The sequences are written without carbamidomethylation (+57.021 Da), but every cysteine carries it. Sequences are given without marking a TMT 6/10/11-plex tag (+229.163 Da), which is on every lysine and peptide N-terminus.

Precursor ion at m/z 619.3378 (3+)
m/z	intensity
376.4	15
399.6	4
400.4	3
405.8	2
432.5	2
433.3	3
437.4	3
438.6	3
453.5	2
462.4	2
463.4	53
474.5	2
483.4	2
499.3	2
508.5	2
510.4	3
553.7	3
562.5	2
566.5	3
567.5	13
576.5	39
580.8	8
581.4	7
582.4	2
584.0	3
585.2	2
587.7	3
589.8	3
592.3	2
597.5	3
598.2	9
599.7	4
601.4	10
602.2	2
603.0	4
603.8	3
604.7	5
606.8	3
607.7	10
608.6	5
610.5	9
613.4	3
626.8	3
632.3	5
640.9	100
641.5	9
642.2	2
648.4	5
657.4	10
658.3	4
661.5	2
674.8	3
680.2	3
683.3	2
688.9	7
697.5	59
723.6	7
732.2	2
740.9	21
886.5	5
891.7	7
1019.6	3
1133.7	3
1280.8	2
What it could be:
1. GLTCTEQNFISK - 99%
Mods: only the fixed ones; Mass error: +0.0 ppm; Matched intensity: 63%; Backbone bonds with an ion: 7 of 11; Species: Mus musculus; Specificity: one end was not made by the enzyme
Annotation:
376.4	15	y1+
399.6	4	?
400.4	3	?
405.8	2	?
432.5	2	?
433.3	3	?
437.4	3	?
438.6	3	?
453.5	2	?
462.4	2	?
463.4	53	y2+
474.5	2	?
483.4	2	?
499.3	2	?
508.5	2	?
510.4	3	b7++
553.7	3	?
562.5	2	?
566.5	3	?
567.5	13	b8++
576.5	39	y3+
580.8	8	?
581.4	7	?
582.4	2	?
584.0	3	?
585.2	2	?
587.7	3	?
589.8	3	?
592.3	2	?
597.5	3	?
598.2	9	y8++
599.7	4	?
601.4	10	?
602.2	2	?
603.0	4	?
603.8	3	?
604.7	5	?
606.8	3	?
607.7	10	?
608.6	5	?
610.5	9	?
613.4	3	?
626.8	3	?
632.3	5	?
640.9	100	b9++
641.5	9	?
642.2	2	?
648.4	5	?
657.4	10	?
658.3	4	?
661.5	2	b4+
674.8	3	?
680.2	3	?
683.3	2	?
688.9	7	?
697.5	59	b10++
723.6	7	y4+
732.2	2	?
740.9	21	b11++
886.5	5	?
891.7	7	b6+
1019.6	3	b7+
1133.7	3	b8+
1280.8	2	b9+

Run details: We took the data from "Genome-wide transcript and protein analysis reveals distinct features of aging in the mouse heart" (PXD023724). The sample is from Mus musculus. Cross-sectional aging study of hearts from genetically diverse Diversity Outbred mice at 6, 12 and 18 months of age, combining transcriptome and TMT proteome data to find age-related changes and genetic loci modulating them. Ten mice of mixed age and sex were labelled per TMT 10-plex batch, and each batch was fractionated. Sample details: strain: Diversity Outbred; material: heart; mixed in run: 10 mice of ages 6, 12 and 18 months, both sexes. Digestion enzyme: trypsin. The spectra come from Orbitrap Fusion, and fragmentation was by CID. MS2 resolution: low (0.5 m/z tolerance).